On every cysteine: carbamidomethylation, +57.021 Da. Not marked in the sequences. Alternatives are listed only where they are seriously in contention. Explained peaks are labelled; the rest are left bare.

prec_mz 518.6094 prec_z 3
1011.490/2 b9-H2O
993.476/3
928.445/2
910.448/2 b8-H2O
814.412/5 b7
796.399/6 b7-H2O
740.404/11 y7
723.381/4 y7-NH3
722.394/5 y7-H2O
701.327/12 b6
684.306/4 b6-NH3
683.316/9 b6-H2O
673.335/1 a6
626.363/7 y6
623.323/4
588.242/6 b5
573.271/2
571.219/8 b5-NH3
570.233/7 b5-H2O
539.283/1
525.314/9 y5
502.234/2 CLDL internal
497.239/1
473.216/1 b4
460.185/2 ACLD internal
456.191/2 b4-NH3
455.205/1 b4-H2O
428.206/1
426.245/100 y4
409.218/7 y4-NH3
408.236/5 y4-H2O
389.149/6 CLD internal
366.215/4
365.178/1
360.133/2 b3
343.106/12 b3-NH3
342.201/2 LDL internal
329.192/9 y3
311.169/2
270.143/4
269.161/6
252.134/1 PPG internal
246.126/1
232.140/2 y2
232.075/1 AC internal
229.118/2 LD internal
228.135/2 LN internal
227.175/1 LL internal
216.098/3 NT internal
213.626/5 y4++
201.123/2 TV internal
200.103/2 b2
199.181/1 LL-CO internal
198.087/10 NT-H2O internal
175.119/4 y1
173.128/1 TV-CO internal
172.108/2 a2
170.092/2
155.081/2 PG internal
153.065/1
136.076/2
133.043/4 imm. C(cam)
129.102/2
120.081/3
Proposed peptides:
1. QACLDLLNTVPPGR (99%)
Modifications: only the fixed ones; Molecular formula: C66H112N20O21S; Monoisotopic mass: 1552.8032 Da; Precursor error: +2.1 ppm; Cleavages seen: 12 of 13; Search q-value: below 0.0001; Protein match: RNA helicase (SMACR_05246, A0A8S8ZUH8); Taxon: Sordaria macrospora; Precursor neutral mass: 1552.806 Da; Stretches of unproven order: Q1-A2

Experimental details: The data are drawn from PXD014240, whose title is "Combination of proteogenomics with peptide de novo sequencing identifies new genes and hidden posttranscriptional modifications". Organism(s): Sordaria macrospora. Conditions of this sample: strain: R19027 (wild type); genotype: wild type; genome: PRJNA391581; material: mycelium; time: 7 days; medium: BMM liquid medium; method: trypsin digestion, pH 8. Digestion was done with trypsin.